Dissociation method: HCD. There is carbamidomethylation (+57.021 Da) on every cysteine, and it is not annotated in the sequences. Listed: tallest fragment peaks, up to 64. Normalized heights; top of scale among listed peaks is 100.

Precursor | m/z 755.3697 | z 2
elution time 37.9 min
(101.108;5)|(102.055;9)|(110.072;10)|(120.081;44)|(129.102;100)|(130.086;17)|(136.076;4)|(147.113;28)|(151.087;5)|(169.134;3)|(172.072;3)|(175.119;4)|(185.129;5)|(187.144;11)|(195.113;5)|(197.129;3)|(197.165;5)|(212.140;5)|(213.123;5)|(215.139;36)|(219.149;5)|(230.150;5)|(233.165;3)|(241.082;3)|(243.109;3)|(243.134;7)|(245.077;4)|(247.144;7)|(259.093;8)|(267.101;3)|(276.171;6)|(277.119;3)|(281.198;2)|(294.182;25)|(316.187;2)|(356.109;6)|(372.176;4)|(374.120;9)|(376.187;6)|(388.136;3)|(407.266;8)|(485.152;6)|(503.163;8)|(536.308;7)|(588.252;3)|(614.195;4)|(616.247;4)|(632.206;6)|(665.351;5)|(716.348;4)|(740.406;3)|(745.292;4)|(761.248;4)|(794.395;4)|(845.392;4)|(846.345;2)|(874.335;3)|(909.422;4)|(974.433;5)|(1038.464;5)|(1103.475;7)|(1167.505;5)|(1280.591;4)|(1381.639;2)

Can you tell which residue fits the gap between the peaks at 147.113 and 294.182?
A residue mass of 147.068, that of phenylalanine (F), matches the observed gap of 147.069.

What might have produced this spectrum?
KTLEEDEEELFK
Conf.: 99%
Other contenders: -

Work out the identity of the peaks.
- 129.102: y1-H2O+
- 120.081: imm F
- 147.113: y1+
- 294.182: y2+
- 130.086: y1-NH3+
- 102.055: imm E
- 374.120: internal EED
- 407.266: y3+
- 503.163: internal EEDE
- 1103.475: b9+
- 536.308: y4+
- 356.109: internal EED-H2O
- 276.171: y2-H2O+
- 230.150: b2+
- 1167.505: y9+
- 213.123: b2-NH3+
- 101.108: a1+
- 974.433: b8+
- 665.351: y5+
- 1038.464: y8+
- 212.140: b2-H2O+
- 372.176: internal LEE
- 794.395: y6+
- 845.392: b7+
- 1280.591: y10+
- 909.422: y7+
- 716.348: b6+
- 388.136: internal EEE
- 1381.639: y11+

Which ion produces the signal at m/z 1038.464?
The signal at m/z 1038.464 is annotated y8+: the last 8 residues (EDEEELFK), charge 1+.